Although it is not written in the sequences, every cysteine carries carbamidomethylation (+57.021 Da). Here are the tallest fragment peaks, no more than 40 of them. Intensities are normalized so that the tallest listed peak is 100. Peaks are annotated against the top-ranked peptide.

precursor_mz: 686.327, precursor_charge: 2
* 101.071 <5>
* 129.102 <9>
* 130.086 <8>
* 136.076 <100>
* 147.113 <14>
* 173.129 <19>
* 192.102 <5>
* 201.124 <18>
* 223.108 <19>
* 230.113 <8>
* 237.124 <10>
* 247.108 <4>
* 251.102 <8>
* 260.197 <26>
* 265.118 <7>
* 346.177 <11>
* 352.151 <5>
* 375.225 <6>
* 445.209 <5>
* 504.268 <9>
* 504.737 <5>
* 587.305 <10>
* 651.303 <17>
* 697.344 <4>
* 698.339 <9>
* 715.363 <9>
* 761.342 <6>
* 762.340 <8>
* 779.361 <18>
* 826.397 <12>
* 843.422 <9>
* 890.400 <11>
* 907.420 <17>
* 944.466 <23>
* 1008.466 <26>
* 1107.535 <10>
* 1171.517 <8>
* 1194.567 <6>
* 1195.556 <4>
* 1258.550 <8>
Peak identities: 147.113 y1 +K | 260.197 y2 +L | 375.225 y3 +D | 504.268 y4 +E | 651.303 y5 +M(+15.99) | 779.361 y6 +Q | 907.420 y7 +Q | 1008.466 y8 +T | 504.737 y8++ | 201.124 b2 +LS | 129.102 y1-H2O | 130.086 y1-NH3 | 587.305 y5-CH4SO | 715.363 y6-CH4SO | 762.340 y6-NH3 | 843.422 y7-CH4SO | 890.400 y7-NH3 | 445.209 y7-H2O++ | 944.466 y8-CH4SO | 1107.535 y9-CH4SO | 1194.567 y10-CH4SO | 346.177 b3-H2O | 173.129 a2 | 223.108 int(SY-CO) | 230.113 int(TQ) | 237.124 int(YT-CO) | 247.108 int(YT-H2O) | 251.102 int(SY) | 265.118 int(YT) | 352.151 int(SYT) | 101.071 Q immonium | 136.076 Y immonium
Top candidate: LSYTQQM(+15.99)EDLK (99%)
Calculated mass: 1370.6388 Da; Matched intensity: 89%; Bond coverage: 9 of 10; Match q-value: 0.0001; Source protein: Myosin-6 (Myh6, Q02566); Protein's organism: Mus musculus; Precursor neutral mass: 1370.639 Da

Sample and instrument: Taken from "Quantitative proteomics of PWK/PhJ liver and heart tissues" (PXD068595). Biological source: Mus musculus. Experimental condition: strain: PWK/PhJ; material: heart. Digestion of the proteins employed trypsin. Peptides were fragmented with HCD and the spectra were recorded on Orbitrap Exploris 480.